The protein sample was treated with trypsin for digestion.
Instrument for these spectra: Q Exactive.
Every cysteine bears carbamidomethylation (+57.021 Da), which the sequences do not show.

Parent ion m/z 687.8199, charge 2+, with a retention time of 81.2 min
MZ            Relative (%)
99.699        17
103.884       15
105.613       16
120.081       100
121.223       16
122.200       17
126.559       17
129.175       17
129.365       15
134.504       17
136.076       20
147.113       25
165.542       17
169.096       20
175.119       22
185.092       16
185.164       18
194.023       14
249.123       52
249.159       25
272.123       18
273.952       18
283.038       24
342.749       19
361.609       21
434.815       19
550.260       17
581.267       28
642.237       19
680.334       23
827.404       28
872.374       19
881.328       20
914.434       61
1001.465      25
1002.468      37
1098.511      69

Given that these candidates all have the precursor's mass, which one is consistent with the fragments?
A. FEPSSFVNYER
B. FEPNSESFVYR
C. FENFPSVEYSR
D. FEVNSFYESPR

The peptide is FEPSSFVNYER (A).

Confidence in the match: 0.99
Identified fragments: {"y1 +R": 175.119, "y4 +NYE": 581.267, "y5 +V": 680.334, "y6 +F": 827.404, "y7 +S": 914.434, "y8 +S": 1001.465, "y9 +P": 1098.511, "a2": 249.123, "internal-PS": 185.092, "internal-PSS": 272.123, "Imm-F": 120.081, "Imm-Y": 136.076}